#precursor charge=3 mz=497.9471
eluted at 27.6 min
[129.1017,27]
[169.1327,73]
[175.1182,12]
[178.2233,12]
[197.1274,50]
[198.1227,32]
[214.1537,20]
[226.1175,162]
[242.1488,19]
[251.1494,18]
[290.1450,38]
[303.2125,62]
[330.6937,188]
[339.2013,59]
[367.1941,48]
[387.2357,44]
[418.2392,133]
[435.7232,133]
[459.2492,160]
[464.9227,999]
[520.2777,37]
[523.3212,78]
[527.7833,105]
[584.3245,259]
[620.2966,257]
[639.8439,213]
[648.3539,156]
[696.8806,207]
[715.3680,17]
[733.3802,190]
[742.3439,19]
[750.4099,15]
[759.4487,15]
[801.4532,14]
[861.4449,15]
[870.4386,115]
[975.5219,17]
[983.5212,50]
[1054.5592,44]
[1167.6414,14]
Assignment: VPQLAIHLSDDRK (confidence 99%)
PTMs: none
Monoisotopic mass: 1490.8205 Da
Error: -0.7 ppm
Share of listed intensity explained: 86%
Protein: Probable M18 family aminopeptidase 2 (apeB, I7FLC6)
Residues: 147-159
Measured neutral mass: 1490.819 Da
Order not shown by the fragments: S9-D10, R12-K13
Peaks accounted for:
ion	m/z
y12^3+	464.9227
y10^2+	584.3245
y5	620.2966
y11-17^2+	639.8439
y12^2+	696.8806
y6	733.3802
int PQ	226.1175
y11^2+	648.3539
y3	418.2392
y7^2+	435.7232
y7	870.4386
y9^2+	527.7833
int PQLAI	523.3212
a2	169.1327
y2	303.2125
int PQL	339.2013
b2	197.1274
y8	983.5212
y6^2+	367.1941
y9	1054.5592
int PQ-28	198.1227
y1-18	129.1017
int QL-28	214.1537
int QL	242.1488
int IH	251.1494
y6-18	715.3680
b7	759.4487
y10	1167.6414

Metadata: This one is from Mycolicibacterium smegmatis. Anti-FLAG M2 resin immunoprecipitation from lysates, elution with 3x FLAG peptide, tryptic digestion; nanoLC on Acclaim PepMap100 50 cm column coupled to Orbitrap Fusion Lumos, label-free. Conditions of this sample: material: cells; genotype: ApeB-FLAG; treatment: anhydrotetracycline induction; dose: 10 ng/mL anhydrotetracycline; time: exponential phase (6 h); medium: Middlebrook 7H9 with 0.2% glycerol and 0.05% Tween 80; extract: anti-FLAG immunoprecipitation eluate. Enzymatic digestion was performed using trypsin. Instrument: Orbitrap Fusion Lumos (fragmentation by HCD).